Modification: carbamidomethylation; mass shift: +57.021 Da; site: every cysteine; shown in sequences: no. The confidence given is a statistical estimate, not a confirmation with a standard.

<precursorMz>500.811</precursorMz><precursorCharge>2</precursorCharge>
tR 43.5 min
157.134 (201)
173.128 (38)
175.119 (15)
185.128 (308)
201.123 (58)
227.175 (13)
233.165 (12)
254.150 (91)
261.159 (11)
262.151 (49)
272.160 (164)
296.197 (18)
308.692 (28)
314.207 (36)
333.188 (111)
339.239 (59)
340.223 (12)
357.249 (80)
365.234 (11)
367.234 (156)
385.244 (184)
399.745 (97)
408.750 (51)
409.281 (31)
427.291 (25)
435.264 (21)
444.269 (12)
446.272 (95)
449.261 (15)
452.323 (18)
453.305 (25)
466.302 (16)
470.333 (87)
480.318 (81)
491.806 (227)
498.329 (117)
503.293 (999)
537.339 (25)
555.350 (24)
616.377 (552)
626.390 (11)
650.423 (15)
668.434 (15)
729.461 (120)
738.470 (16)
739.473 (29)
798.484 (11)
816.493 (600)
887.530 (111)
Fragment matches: 503.29: y5, 816.49: y8, 616.38: y6, 185.13: b2, 491.81: precursor-H2O++, 157.13: a2, 385.24: b4, 272.16: b3, 367.23: b4-H2O, 729.46: y7, 498.33: b5, 333.19: y3, 887.53: y9, 399.75: y8-H2O++, 446.27: y4, 254.15: b3-H2O, 470.33: a5, 480.32: b5-H2O, 357.25: a4, 201.12: internal SL, 408.75: y8++, 262.15: y2, 173.13: internal SL-CO, 314.21: internal SLL, 739.47: b8, 308.69: y6++, 537.34: b6-H2O, 555.35: b6, 435.26: y9-H2O++, 296.20: internal SLL-H2O, 175.12: y1, 668.43: b7, 650.42: b7-H2O, 227.18: internal LL, 444.27: y9++, 798.48: y8-H2O, 365.23: y7++
Top candidate: LASLLGLASR - 99%
Modified residues: none | Calculated mass: 999.6077 Da | Bond coverage: 9 of 9 | Order not shown by the fragments: none

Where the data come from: Experimental condition: run type: standard. Which fragmentation method? HCD. Material: synthetic peptides.